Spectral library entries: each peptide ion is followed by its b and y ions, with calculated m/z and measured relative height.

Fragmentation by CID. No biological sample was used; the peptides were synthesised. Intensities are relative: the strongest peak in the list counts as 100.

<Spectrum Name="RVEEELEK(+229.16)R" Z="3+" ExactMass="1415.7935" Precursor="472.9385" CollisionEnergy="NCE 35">
<x>175.119 256.177 257.635 266.692 322.156 331.213 378.698 385.219 387.755 443.219 452.277 514.262 516.798 532.377 581.319 621.848 630.854 643.305 756.389 885.431</x>
<intensity>10.0 5.0 2.0 100.0 1.0 2.0 4.0 8.0 86.0 6.0 42.0 17.0 13.0 2.0 7.0 24.0 47.0 37.0 4.0 23.0</intensity>
<ion>"y1+" "b2+" "b4++" "y2++" "b5++" "y3++" "b6++" "b3+" "y4++" "b7++" "y5++" "b4+" "y6++" "y2+" "y7++" "b8++" "y8++" "b5+" "b6+" "b7+"</ion>
</Spectrum>

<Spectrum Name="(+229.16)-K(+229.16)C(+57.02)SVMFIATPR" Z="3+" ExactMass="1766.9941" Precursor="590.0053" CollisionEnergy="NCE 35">
<x>418.228 444.257 467.283 467.763 532.803 557.341 606.338 662.880 698.398 704.409 748.922 797.448 835.449</x>
<intensity>50.0 25.0 50.0 25.0 87.5 37.5 100.0 87.5 100.0 37.5 50.0 37.5 37.5</intensity>
<ion>"y7++" "y4+" "b4++" "y8++" "b5++" "y5+" "b6++" "b7++" "b8++" "y6+" "b9++" "b10++" "y7+"</ion>
</Spectrum>

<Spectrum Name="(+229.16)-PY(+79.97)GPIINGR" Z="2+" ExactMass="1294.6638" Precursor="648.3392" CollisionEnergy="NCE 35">
<x>230.137 232.140 286.679 327.223 346.183 363.716 459.267 485.231 570.253 572.352 627.274 669.404 724.327 726.426 837.411 950.495 969.455 1064.538 1121.559</x>
<intensity>40.0 12.0 2.0 1.0 33.0 2.0 70.0 2.0 60.0 13.0 40.0 20.0 6.0 22.0 100.0 70.0 11.0 27.0 31.0</intensity>
<ion>"y4++" "y2+" "y5++" "b1+" "y3+" "y7++" "y4+" "y8++" "b2+" "y5+" "b3+" "y6+" "b4+" "y7+" "b5+" "b6+" "y8+" "b7+" "b8+"</ion>
</Spectrum>

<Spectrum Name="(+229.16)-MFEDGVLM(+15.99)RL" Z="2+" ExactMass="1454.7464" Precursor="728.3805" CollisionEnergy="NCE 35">
<x>288.203 361.211 508.279 548.323 637.322 647.391 662.833 704.412 752.349 809.370 819.439 908.439 948.482 1021.523 1095.550 1168.558</x>
<intensity>1.0 7.0 3.0 2.0 13.0 1.0 26.0 62.0 100.0 3.0 6.0 12.0 2.0 10.0 7.0 2.0</intensity>
<ion>"y2+" "b1+" "b2+" "y4+" "b3+" "y5+" "b9++" "y6+" "b4+" "b5+" "y7+" "b6+" "y8+" "b7+" "y9+" "b8+"</ion>
</Spectrum>

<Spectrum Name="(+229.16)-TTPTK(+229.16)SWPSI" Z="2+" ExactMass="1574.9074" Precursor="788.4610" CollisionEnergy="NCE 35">
<x>316.187 331.218 432.266 494.316 502.266 524.305 529.318 537.832 572.832 630.871 679.398 722.914 946.556 987.624 1074.656 1144.656 1245.704 1260.735</x>
<intensity>7.1 7.1 11.4 11.4 4.3 5.7 2.9 31.4 8.6 100.0 4.3 32.9 2.9 4.3 7.1 18.6 7.1 10.0</intensity>
<ion>"y3+" "b1+" "b2+" "b5++" "y4+" "y7++" "b3+" "b6++" "y8++" "b7++" "b8++" "b9++" "y6+" "b5+" "b6+" "y8+" "y9+" "b7+"</ion>
</Spectrum>